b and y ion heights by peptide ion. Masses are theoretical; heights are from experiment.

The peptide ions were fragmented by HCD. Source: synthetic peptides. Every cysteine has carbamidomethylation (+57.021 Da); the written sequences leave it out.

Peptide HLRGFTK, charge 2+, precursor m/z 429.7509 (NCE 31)
147.113 1.00 (y1)
248.160 0.33 (y2)
356.698 0.05 (b6(2+))
452.250 0.03 (y4)
611.341 0.12 (b5)
712.389 0.13 (b6)

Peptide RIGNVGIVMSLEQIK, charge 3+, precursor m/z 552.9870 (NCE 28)
147.113 0.06 (y1)
260.197 0.04 (y2)
270.666 0.04 (b5(2+))
299.177 0.15 (b6(2+))
355.719 0.10 (b7(2+))
359.211 0.01 (y6(2+))
388.255 0.06 (y3)
405.253 0.07 (b8(2+))
424.731 0.07 (y7(2+))
441.257 0.13 (b4)
470.773 0.01 (b9(2+))
474.265 0.02 (y8(2+))
514.289 0.02 (b10(2+))
517.298 0.18 (y4)
540.325 0.05 (b5)
597.347 0.75 (b6)
630.382 0.18 (y5)
635.353 0.01 (b12(2+))
665.874 0.01 (y12(2+))
710.431 1.00 (b7)
717.414 0.73 (y6)
809.499 0.41 (b8)
848.455 0.69 (y7)
940.540 0.04 (b9)
947.523 0.28 (y8)
1027.572 0.02 (b10)
1060.607 0.03 (y9)
1117.629 0.01 (y10)

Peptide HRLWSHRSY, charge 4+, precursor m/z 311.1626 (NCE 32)
147.587 0.88 (b2(2+))
182.081 0.57 (y1)
204.129 0.08 (b3(2+))
269.113 0.11 (y2)
294.167 1.00 (b2)
297.169 0.41 (b4(2+))
325.179 0.26 (b7(3+))
354.190 0.11 (b8(3+))
407.251 0.28 (b3)
425.214 0.87 (y3)
562.273 0.36 (y4)
593.331 0.24 (b4)
649.305 0.24 (y5)
680.363 0.23 (b5)

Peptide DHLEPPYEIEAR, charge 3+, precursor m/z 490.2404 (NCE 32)
175.119 0.56 (y1)
244.645 0.03 (y4(2+))
246.156 0.43 (y2)
253.093 0.28 (b2)
296.640 0.08 (b5(2+))
345.166 0.08 (b6(2+))
366.177 0.21 (b3)
375.199 0.39 (y3)
439.224 0.08 (y7(2+))
487.751 0.07 (y8(2+))
488.283 0.60 (y4)
495.220 0.71 (b4)
592.273 1.00 (b5)
617.325 0.73 (y5)
780.389 0.26 (y6)
852.389 0.09 (b7)
877.441 0.06 (y7)
981.431 0.05 (b8)

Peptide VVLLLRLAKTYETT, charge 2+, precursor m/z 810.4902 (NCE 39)
120.066 0.14 (y1)
199.144 1.00 (b2)
221.113 0.19 (y2)
312.228 0.44 (b3)
350.156 0.01 (y3)
425.312 0.13 (b4)
538.396 0.03 (b5)
554.384 0.11 (b10(2+))
635.916 0.02 (b11(2+))
694.497 0.22 (b6)
700.437 0.01 (b12(2+))
742.362 0.02 (y6)
760.956 0.01 (y13(2+))
807.581 0.08 (b7)
878.619 0.19 (b8)
1006.714 0.26 (b9)
1082.584 0.03 (y9)
1107.761 0.05 (b10)
1195.668 0.05 (y10)
1270.825 0.02 (b11)
1308.752 0.06 (y11)
1399.867 0.04 (b12)
1421.836 0.10 (y12)
1520.905 0.01 (y13)

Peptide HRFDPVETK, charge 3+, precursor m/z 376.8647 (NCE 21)
147.113 0.03 (y1)
147.587 0.02 (b2(2+))
221.121 0.01 (b3(2+))
248.160 0.15 (y2)
278.635 1.00 (b4(2+))
287.166 0.03 (y5(2+))
294.167 0.01 (b2)
327.161 0.08 (b5(2+))
376.696 0.09 (b6(2+))
377.203 0.87 (y3)
441.217 0.21 (b7(2+))
476.271 0.02 (y4)
491.741 0.03 (b8(2+))
496.264 0.02 (y8(2+))
556.263 0.07 (b4)
573.324 0.35 (y5)
653.315 0.03 (b5)
752.384 0.03 (b6)
835.420 0.01 (y7)
881.426 0.02 (b7)

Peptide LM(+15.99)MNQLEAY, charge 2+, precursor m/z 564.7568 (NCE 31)
182.081 0.37 (y1)
253.118 0.19 (y2)
261.127 0.04 (b2)
382.161 0.01 (y3)
392.167 0.02 (b3)
506.210 0.03 (b4)
634.269 0.25 (b5)
747.353 0.04 (b6)
876.395 0.03 (b7)
947.432 0.02 (b8)
1015.422 1.00 (y8)

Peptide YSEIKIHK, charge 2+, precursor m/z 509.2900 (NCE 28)
147.113 1.00 (y1)
251.103 0.36 (b2)
284.172 0.31 (y2)
380.145 0.34 (b3)
384.242 0.17 (y6(2+))
427.758 0.45 (y7(2+))
493.229 0.23 (b4)
525.351 0.31 (y4)
638.435 0.24 (y5)
767.477 0.46 (y6)
854.509 0.29 (y7)
871.467 0.28 (b7)

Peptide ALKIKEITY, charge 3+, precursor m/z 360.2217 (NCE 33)
182.081 1.00 (y1)
185.128 0.31 (b2)
283.129 0.11 (y2)
313.223 0.09 (b3)
342.226 0.05 (b6(2+))
398.768 0.03 (b7(2+))
426.307 0.24 (b4)
447.768 0.01 (y7(2+))
554.402 0.02 (b5)
683.445 0.08 (b6)
796.529 0.01 (b7)

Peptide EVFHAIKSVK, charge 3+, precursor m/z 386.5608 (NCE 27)
147.113 0.88 (y1)
229.118 0.02 (b2)
246.181 0.06 (y2)
287.700 0.07 (y5(2+))
323.218 0.22 (y6(2+))
333.213 0.34 (y3)
391.748 1.00 (y7(2+))
461.308 0.28 (y4)
465.282 0.98 (y8(2+))
514.816 0.12 (y9(2+))
574.392 0.12 (y5)
584.283 0.03 (b5)
645.429 0.36 (y6)
782.488 0.03 (y7)

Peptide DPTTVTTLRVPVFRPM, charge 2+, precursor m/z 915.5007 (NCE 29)
213.087 0.01 (b2)
247.111 0.01 (y2)
314.135 0.01 (b3)
403.212 0.01 (y3)
415.182 0.01 (b4)
514.251 0.01 (b5)
658.879 0.01 (y11(2+))
714.398 0.01 (b13(2+))
746.402 0.01 (y6)
758.937 0.01 (y13(2+))
792.449 0.07 (b14(2+))
809.461 0.01 (y14(2+))
840.975 0.01 (b15(2+))
845.470 0.01 (y7)
857.987 1.00 (y15(2+))
985.531 0.01 (b9)
1084.600 0.01 (b10)
1280.721 0.01 (b12)